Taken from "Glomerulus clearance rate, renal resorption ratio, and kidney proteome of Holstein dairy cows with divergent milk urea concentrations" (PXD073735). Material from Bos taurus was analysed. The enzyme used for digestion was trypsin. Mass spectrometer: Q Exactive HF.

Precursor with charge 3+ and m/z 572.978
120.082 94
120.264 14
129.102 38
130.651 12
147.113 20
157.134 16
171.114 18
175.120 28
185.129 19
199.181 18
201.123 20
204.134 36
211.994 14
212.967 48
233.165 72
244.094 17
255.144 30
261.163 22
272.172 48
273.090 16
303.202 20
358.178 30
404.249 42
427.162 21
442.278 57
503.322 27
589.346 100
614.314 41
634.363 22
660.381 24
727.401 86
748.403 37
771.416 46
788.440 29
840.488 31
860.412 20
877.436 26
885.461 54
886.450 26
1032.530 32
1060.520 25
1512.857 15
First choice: KDQIELIENMVTVGK
Reliability: very strong, 99%
Molecular formula: C74H129N19O25S
Theoretical neutral mass: 1715.9128 Da
Intensity explained: 32%
Bond coverage: 10 of 14
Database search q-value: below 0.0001
Observed mass: 1715.912 Da
Residues whose order the peaks leave open: K1-E5
Marked peaks: 129.102 y1-H2O, 147.113 y1, 204.134 y2, 303.202 y3, 404.249 y4, 503.322 y5, 614.314 b5, 634.363 y6, 727.401 b6, 748.403 y7, 840.488 b7, 860.412 y8-NH3, 877.436 y8